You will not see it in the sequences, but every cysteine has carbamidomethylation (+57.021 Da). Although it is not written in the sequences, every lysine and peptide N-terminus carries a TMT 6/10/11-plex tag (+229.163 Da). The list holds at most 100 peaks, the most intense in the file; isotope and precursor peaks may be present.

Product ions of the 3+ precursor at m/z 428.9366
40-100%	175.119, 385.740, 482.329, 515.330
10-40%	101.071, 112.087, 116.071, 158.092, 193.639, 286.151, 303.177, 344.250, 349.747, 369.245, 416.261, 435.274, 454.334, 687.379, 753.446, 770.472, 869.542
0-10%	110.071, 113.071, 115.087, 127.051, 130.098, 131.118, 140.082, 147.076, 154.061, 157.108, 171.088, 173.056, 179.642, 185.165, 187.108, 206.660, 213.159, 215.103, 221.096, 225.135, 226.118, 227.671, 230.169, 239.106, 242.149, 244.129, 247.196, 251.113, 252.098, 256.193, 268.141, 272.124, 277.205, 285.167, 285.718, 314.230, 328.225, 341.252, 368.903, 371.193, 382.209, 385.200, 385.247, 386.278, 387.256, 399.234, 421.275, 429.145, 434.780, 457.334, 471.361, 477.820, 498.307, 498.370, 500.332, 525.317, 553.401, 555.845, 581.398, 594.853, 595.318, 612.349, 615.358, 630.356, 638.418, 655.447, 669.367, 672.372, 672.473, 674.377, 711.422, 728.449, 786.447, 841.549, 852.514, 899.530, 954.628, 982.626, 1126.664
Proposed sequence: RLVGDVIQR
Match confidence: 99%
Mods: only the fixed ones
Chemical formula: C53[13C]4H102N17[15N]O15
Calculated mass: 1283.7877 Da
Precursor mass error: +0.2 ppm
Protein: Nucleoside diphosphate kinase, mitochondrial (NME4, O00746)
Stretches of unproven order: none
Ions assigned:
y1: 175.12
y2: 303.18
y3: 416.26
y4: 515.33
y5: 630.36
y6: 687.38
y7: 786.45
y8: 899.53
b1(2+): 193.64
b4: 655.45
b4(2+): 328.23
b5: 770.47
b5(2+): 385.74
b6: 869.54
b6(2+): 435.27
b7: 982.63
b8(2+): 555.85
y1-18: 157.11
y1-17: 158.09
y2-18: 285.17
y2-17: 286.15
y3-17: 399.23
y4-17: 498.31
y5-18: 612.35
y6-18: 669.37
b2-17: 482.33
b3-17: 581.40
b4-17: 638.42
b5-17: 753.45
b6-17: 852.51
a2: 471.36
a6: 841.55
a7: 954.63
internal-GD: 173.06
internal-LV-28: 185.17
internal-DV-28: 187.11
internal-LV: 213.16
internal-DV: 215.10
internal-IQ: 242.15
internal-VGD: 272.12
internal-VGDV: 371.19
Imm-Q: 101.07
Imm-R-17: 112.09
tag ion: 230.17

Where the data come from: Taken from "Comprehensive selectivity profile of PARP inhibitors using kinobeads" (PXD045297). The sample was prepared from Homo sapiens. Sample conditions: material: lysate mix of HEK293, K-562, HepG2 cells and placenta; method: kinobeads pull-down, TMT labelled. Proteins were subjected to digestion with trypsin.